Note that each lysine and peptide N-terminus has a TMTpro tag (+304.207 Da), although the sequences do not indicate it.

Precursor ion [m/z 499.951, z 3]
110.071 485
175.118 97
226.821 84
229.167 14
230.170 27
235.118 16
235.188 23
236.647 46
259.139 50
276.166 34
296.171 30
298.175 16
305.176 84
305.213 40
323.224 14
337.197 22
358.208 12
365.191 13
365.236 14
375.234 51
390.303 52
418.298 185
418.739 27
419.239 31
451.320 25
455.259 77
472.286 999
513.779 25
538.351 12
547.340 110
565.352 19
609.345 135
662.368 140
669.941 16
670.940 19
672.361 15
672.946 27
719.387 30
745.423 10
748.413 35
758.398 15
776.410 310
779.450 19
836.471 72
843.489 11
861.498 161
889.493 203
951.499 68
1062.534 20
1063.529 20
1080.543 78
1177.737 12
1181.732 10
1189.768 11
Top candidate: IEN(+0.98)GGLHPVTR, 0.99
Monoisotopic mass: 1496.8272 Da; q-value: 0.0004; Precursor neutral mass: 1496.831 Da; Residues whose order the peaks leave open: none
Annotation: {"y1": 175.118, "y2": 276.166, "y3": 375.234, "y4": 472.286, "y4++": 236.647, "y5": 609.345, "y5++": 305.176, "y7": 779.450, "y8": 836.471, "y8++": 418.739, "y9": 951.499, "y10": 1080.543, "b1": 418.298, "b2": 547.340, "b3": 662.368, "b4": 719.387, "b5": 776.410, "b6": 889.493, "b7++": 513.779, "y2-NH3": 259.139, "y3-NH3": 358.208, "y4-NH3": 455.259, "y5-H2O++": 296.171, "y10-H2O": 1062.534, "b5-H2O": 758.398, "a1": 390.303, "a5": 748.413, "a6": 861.498, "internal-HP": 235.118, "internal-PVT": 298.175, "internal-GGLH": 365.191, "Imm-H": 110.071, "tag ion": 305.213, "y10-H2O 13C": 1063.529}

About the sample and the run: The proteins had been digested by trypsin. The instrument used was Orbitrap Fusion Lumos.